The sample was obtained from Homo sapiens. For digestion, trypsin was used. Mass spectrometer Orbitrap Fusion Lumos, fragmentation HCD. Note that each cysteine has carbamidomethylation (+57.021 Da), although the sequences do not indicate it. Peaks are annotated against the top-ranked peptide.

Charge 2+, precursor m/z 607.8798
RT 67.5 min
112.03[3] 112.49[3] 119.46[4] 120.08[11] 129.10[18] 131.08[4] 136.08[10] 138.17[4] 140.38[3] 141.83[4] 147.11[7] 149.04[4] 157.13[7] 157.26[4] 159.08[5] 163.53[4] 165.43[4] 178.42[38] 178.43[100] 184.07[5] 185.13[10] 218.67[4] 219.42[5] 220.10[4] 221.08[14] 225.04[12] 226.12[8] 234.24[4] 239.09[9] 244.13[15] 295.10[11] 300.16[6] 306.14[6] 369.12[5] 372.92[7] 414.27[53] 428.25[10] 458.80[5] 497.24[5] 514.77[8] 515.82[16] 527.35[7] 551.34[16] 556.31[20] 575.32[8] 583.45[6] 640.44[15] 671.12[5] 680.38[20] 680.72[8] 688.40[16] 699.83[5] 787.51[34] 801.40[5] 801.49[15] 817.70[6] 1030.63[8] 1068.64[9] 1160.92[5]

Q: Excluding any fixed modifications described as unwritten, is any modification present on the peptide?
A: No modification to report.

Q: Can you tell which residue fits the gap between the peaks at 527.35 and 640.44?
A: Difference 113.09, in line with leucine or isoleucine (L/I) (residue mass 113.08).

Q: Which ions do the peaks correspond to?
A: y4 = 414.27, y7 = 787.51, y1-H2O = 129.10, y9++ = 515.82, b6 = 688.40, y10++ = 551.34, b7 = 801.49, y6 = 640.44, imm. F = 120.08, b4 = 428.25, b2 = 185.13, b10 = 1068.64, b5 = 575.32, y9 = 1030.63, y1 = 147.11, y5 = 527.35, a2 = 157.13, b3 = 300.16

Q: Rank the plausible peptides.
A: {"LADKFIIPGLK": 0.99}

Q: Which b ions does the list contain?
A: b2, b3, b4, b5, b6, b7 and b10.

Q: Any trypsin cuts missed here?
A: 1; cleavage was missed after K4.

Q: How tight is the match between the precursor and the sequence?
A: We calculate m/z 607.8790, so the error is +1.3 ppm.